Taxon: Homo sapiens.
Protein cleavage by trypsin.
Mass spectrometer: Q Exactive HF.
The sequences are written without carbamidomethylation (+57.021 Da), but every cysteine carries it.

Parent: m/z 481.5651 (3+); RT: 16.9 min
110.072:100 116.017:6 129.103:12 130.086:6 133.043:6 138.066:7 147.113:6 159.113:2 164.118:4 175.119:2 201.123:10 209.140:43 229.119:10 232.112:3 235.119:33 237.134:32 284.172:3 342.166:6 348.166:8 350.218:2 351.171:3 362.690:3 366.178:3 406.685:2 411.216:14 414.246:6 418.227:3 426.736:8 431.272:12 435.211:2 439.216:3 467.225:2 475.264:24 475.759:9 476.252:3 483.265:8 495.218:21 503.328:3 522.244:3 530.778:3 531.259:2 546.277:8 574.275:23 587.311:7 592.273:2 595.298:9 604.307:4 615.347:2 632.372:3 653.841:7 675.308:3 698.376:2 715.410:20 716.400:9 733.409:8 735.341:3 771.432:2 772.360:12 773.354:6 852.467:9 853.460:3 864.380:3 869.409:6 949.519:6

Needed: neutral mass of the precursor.
1441.673 Da, from (m/z − 1.00728) × 3.

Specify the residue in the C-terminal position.
Lysine [K].

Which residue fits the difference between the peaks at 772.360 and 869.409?
Observed difference: 97.049. Matching residue: proline (P). Residue mass: 97.053.

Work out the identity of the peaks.
147.113 is y1+ | 284.172 is y2+ | 675.308 is y5+ | 772.360 is y6+ | 869.409 is y7+ | 435.211 is y7++ | 414.246 is b4+ | 574.275 is b5+ | 129.103 is y1-H2O+ | 130.086 is y1-NH3+ | 546.277 is a5+ | 110.072 is H immonium | 133.043 is C(cam) immonium

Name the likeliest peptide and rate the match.
1) RVTGCPPFDEHK - 0.99

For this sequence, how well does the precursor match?
Referenced to the computed m/z of 481.5664, the error is -2.6 ppm.

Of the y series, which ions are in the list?
y1, y2, y5, y6 and y7.

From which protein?
von Willebrand factor (VWF, P04275), residues 2689 to 2700.

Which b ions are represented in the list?
b4 and b5.